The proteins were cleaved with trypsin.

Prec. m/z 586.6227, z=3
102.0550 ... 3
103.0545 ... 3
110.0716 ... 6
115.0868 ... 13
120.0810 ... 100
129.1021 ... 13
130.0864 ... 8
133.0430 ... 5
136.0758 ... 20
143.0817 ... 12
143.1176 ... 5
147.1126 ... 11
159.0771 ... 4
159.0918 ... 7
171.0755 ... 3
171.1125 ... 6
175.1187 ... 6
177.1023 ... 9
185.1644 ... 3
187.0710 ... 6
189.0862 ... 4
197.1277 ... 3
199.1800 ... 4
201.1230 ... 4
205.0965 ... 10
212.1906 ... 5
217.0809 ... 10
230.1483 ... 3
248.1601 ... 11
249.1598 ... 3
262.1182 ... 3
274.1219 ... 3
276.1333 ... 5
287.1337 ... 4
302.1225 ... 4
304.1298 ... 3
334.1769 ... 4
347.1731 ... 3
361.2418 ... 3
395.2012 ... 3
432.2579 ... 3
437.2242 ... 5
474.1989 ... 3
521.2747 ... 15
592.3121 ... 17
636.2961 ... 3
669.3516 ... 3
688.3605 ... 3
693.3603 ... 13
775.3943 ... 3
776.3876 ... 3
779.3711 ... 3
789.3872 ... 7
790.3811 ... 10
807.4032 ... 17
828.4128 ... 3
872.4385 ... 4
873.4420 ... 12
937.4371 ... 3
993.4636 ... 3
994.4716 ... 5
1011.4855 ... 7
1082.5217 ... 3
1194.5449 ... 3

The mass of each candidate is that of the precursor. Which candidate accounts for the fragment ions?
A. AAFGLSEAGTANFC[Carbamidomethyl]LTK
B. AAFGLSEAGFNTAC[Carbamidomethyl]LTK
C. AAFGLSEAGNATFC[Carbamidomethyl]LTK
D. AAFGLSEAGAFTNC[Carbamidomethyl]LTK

Candidate B: AAFGLSEAGFNTAC[Carbamidomethyl]LTK.

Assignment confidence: 99%
Assigned peaks: 147.11 is y1; 248.16 is y2; 361.24 is y3; 521.27 is y4; 592.31 is y5; 693.36 is y6; 807.40 is y7; 1011.49 is y9; 1082.52 is y10; 143.08 is b2; 347.17 is b4; 129.10 is y1-H2O; 130.09 is y1-NH3; 230.15 is y2-H2O; 789.39 is y7-H2O; 790.38 is y7-NH3; 395.20 is y7-H2O++; 937.44 is y8-NH3; 994.47 is y9-NH3; 1194.54 is y11-NH3; 115.09 is a2; 143.12 is int(GL-CO); 171.11 is int(GL); 177.10 is int(FG-CO); 189.09 is int(SE-CO); 201.12 is int(LS); 205.10 is int(FG); 217.08 is int(SE); 262.12 is int(FN); 274.12 is int(C[Carbamidomethyl]L); 276.13 is int(AFG); 287.13 is int(NTA); 102.06 is imm E; 120.08 is imm F; 133.04 is imm C(cam)